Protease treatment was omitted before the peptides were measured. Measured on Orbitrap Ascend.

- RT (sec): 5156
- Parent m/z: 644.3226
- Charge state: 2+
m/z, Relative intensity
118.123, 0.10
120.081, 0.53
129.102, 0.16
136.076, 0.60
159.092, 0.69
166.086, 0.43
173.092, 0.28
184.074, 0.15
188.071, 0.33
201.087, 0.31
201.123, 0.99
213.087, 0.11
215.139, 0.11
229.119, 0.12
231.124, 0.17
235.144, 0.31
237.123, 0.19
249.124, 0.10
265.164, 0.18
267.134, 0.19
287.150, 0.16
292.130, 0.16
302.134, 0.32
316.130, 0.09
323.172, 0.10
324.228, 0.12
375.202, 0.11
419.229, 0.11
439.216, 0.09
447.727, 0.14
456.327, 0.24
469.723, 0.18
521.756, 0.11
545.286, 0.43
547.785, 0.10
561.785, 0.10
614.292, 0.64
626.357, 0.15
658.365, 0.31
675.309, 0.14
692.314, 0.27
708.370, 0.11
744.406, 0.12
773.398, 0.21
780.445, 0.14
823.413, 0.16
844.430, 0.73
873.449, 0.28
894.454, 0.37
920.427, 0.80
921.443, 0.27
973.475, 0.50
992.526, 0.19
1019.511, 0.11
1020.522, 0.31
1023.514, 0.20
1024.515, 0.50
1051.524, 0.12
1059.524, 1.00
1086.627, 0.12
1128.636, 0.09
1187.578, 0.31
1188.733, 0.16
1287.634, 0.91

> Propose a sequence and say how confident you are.
DIWEEKHIAF
Confidence: high, 99%
Next best: none found

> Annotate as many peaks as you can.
{"1059.524": "y8", "201.123": "a2", "1287.634": "p", "920.427": "b7-H2O", "159.092": "imm. W", "120.081": "imm. F", "166.086": "y1", "873.449": "y7", "237.123": "y2", "469.723": "b7^2", "744.406": "y6", "1051.524": "b8", "229.119": "b2", "521.756": "y8-NH3^2", "561.785": "b9^2"}

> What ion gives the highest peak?
At m/z 1059.524 the ion is y8, which denotes the last 8 residues (WEEKHIAF), charge 1+.

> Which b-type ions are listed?
b2, b7, b8 and b9.

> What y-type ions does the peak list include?
y1, y2, y6, y7 and y8.

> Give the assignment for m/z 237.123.
m/z 237.123 is identified as y2, representing the last 2 residues (AF), charge 1+.